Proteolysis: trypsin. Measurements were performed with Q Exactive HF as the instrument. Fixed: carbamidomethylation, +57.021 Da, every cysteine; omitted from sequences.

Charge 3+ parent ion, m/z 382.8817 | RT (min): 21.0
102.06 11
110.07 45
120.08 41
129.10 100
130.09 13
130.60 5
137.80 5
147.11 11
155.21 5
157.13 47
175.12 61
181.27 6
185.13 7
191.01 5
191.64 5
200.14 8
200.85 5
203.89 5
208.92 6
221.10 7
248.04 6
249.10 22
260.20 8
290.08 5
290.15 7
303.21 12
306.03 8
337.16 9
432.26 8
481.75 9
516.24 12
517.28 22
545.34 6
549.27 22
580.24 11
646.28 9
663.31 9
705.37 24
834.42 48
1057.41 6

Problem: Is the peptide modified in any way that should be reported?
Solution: No, nothing to report.

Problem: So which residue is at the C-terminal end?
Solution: R = arginine.

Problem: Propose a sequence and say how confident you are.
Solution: IAKECIEKR
P(correct): 99%
Alternatives: n/a

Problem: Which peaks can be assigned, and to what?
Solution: y1 (175.12), y6 (834.42), a2 (157.13), y5 (705.37), y8^2+ (517.28), y2 (303.21), imm. E (102.06), y7^2+ (481.75), y3 (432.26), b2 (185.13), y4 (545.34)

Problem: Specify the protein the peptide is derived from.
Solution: PX domain-containing protein kinase-like protein (PXK, Q7Z7A4), residues 421 to 429.